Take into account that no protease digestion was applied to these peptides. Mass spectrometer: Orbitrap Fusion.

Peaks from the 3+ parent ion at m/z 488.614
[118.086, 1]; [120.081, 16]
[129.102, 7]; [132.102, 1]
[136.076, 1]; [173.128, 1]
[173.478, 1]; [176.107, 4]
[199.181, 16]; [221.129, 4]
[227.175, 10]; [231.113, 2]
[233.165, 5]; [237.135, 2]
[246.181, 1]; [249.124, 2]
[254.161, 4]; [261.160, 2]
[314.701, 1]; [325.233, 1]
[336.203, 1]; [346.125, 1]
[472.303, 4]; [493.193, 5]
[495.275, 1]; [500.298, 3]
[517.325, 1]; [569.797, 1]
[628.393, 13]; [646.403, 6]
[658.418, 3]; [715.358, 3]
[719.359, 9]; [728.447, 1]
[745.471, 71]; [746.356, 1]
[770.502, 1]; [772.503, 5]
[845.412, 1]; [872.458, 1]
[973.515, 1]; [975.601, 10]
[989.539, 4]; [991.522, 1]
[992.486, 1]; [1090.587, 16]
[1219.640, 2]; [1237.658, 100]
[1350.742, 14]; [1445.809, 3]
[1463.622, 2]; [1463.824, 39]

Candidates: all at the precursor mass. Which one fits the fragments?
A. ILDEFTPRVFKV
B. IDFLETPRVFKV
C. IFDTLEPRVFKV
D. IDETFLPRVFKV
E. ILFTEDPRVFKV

(E)
Matched fragment ions of the b and y series: 7 for A, 5 for B, 6 for C, 5 for D and 10 for E.

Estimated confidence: 0.99
Fragment assignments: 118.086: y1; 120.081: imm F; 199.181: a2; 221.129: internal FT-CO; 227.175: b2; 231.113: internal FT-H2O; 233.165: internal LF-CO; 246.181: y2; 249.124: internal FT; 254.161: internal PR; 261.160: internal LF; 346.125: internal TED; 493.193: internal FTED; 495.275: y8^2; 500.298: internal PRVF; 628.393: internal PRVFK; 719.359: b6; 728.447: y6-NH3; 745.471: y6; 989.539: y8; 1090.587: y9; 1219.640: y10-H2O; 1237.658: y10; 1350.742: y11; 1463.824: prec